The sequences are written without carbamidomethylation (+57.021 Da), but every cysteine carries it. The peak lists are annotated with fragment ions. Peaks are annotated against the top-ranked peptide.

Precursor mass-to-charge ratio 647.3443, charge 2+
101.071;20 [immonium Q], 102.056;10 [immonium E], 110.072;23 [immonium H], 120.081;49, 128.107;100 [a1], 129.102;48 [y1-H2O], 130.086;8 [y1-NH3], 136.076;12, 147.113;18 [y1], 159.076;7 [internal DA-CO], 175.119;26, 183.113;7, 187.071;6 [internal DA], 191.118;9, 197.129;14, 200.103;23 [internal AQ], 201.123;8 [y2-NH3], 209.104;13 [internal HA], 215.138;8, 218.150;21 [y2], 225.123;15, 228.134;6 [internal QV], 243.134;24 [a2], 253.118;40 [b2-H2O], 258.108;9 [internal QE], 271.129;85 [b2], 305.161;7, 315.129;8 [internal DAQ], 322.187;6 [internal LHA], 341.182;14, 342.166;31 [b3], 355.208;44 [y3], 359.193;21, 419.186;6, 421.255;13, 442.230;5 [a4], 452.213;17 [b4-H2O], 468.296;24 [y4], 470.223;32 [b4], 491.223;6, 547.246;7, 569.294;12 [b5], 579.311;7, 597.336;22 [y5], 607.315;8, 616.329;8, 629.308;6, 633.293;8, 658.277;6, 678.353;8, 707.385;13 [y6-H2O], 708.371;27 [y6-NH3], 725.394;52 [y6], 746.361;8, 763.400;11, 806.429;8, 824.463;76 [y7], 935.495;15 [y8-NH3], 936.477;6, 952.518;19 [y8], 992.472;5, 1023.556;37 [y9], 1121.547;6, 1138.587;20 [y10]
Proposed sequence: [Acetyl]-LDAQVQELHAK
Estimated probability: 90%
Other contenders: none
PTMs: acetylation on the N-terminus
Chemical formula: C56H92N16O19
Calculated mass: 1292.6725 Da
Intensity explained: 75%
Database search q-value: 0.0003
Protein's organism: Mus musculus
Neutral mass: 1292.674 Da

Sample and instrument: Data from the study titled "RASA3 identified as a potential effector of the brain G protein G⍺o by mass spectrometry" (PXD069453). The sample is from Mus musculus. The sample: material: whole brain lysate immunoprecipitate; treatment: anti-Gαo IP, GTPγS; dose: 100 µM nucleotide; extract: gel plug in-gel tryptic digest. Enzyme used for proteolysis: trypsin. How were the spectra acquired? On Q Exactive Plus, using HCD.